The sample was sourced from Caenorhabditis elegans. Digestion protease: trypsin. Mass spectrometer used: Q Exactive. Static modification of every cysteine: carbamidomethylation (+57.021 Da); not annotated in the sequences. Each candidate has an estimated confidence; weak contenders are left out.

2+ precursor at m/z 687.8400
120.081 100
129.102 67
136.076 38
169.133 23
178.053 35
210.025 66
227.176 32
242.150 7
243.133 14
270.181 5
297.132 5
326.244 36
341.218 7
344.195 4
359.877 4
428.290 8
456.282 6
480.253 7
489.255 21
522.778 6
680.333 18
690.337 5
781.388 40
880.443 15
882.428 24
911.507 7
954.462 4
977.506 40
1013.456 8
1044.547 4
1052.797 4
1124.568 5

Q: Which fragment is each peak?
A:
ion	m/z
y5	680.33
y6 +T	781.39
y7 +V	880.44
y8 +P	977.51
y8++	489.26
y9 +F	1124.57
y8-H2O++	480.25
FPV internal	344.20
imm. F	120.08
imm. Y	136.08

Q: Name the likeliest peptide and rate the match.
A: YSFPVTYENVR
How sure: 99%